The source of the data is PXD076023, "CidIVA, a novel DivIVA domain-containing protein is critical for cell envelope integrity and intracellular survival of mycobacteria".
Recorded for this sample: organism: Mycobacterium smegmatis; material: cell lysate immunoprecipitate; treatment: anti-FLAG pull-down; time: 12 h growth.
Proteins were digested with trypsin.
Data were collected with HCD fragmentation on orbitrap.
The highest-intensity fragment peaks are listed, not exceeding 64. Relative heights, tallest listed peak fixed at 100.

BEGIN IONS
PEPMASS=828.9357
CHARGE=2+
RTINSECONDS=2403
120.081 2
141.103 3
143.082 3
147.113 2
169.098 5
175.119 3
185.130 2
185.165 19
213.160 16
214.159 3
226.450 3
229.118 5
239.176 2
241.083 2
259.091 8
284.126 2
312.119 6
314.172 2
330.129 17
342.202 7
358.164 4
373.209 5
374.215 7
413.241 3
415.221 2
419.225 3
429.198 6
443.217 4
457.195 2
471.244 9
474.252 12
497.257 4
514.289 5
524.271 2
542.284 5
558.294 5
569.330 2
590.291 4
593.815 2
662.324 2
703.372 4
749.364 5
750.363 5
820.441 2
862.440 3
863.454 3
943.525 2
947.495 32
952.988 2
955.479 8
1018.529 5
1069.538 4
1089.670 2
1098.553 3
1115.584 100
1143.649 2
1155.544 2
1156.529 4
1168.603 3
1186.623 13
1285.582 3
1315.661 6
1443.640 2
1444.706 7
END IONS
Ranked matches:
1) LVEEAPAPFLTDAQR [confident]
Calculated mass: 1655.8519 Da
Precursor error: +3.0 ppm
Share of listed intensity explained: 77%
Backbone bonds with an ion: 10 of 14
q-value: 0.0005
Order taken from the database: L1-V2, P8-F9, T11-D12, A13-Q14
Fragment matches:
1115.584  y10
947.495  y8
185.165  a2
330.129  int. EEA
213.160  b2
1186.623  y11
474.252  y8 2+
471.244  b4
259.091  int. EE
374.215  y3
1444.706  y13
342.202  b3
429.198  int. VEEA
1315.661  y12
312.119  int. EEA-H2O
169.098  int. AP
229.118  int. VE
558.294  y10 2+
542.284  b5
1018.529  y9
514.289  a5
703.372  y6
358.164  int. VEE
590.291  y5
175.119  y1
141.103  int. AP-CO
1098.553  y10-NH3
241.083  int. EE-H2O
120.081  imm F
593.815  y11 2+
524.271  b5-H2O